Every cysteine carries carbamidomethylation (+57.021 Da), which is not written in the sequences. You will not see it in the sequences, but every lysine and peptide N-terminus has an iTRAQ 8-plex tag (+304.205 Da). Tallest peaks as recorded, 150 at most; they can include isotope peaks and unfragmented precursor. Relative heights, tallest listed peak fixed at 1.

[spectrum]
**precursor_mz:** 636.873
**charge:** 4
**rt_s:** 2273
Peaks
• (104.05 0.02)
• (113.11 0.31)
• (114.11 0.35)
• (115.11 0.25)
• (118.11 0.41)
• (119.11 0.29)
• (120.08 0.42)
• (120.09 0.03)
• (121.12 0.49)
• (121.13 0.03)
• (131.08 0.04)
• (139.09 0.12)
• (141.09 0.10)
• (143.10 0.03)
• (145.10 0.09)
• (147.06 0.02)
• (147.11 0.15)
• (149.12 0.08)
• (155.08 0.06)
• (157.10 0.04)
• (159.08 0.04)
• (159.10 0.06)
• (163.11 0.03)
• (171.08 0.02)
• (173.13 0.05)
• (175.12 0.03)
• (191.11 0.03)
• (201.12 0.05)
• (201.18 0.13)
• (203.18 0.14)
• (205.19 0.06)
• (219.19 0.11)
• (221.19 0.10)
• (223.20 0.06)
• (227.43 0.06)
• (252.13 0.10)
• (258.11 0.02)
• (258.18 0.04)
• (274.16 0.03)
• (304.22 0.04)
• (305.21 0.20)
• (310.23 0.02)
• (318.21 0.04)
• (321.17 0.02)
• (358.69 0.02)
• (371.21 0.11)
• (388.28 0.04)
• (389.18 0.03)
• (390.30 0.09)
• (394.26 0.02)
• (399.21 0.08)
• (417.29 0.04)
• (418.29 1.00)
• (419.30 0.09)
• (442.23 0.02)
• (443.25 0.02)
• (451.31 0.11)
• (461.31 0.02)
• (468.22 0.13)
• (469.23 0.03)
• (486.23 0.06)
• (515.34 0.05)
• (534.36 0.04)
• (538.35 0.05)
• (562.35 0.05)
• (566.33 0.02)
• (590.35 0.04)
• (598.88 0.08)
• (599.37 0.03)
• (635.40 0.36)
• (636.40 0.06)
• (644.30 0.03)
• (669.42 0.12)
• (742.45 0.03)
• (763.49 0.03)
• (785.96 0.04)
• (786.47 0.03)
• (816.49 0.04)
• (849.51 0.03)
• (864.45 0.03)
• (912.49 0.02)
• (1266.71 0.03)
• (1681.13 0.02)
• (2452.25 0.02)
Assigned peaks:
| m/z | ion |
|---|---|
| 451.31 | y1 +K |
| 538.35 | y2 +S |
| 318.21 | y3++ +P |
| 534.36 | y4++ +K |
| 598.88 | y5++ +E |
| 742.45 | y8++ +STV |
| 785.96 | y9++ +S |
| 418.29 | b1 +L |
| 515.34 | b2 +P |
| 669.42 | b4 +PG |
| 816.49 | b5 +F |
| 390.30 | a1 |
| 252.13 | int. PPG |
| 486.23 | int. PPGFS |
| 113.11 | reporter |
| 114.11 | reporter |
| 115.11 | reporter |
| 118.11 | reporter |
| 119.11 | reporter |
| 121.12 | reporter |
| 419.30 | b1 iso1 |
| 786.47 | y9++ iso1 |
Likeliest peptide: LPPGFSASSTVEKPSK (99%)
Modified residues: only the fixed ones
Monoisotopic mass: 2543.4727 Da
Explained intensity: 51%
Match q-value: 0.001
Neutral mass: 2543.463 Da
Residues the ladder does not order: P3-G4, S6-A7, S9-V11

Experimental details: In terms of species, the sample is from Capra hircus. Sample details: strain: Anhui white goat; material: ovary; itraq mix: prepubertal and pubertal ovaries. The peptides result from digestion with trypsin. MS used: Q Exactive HF.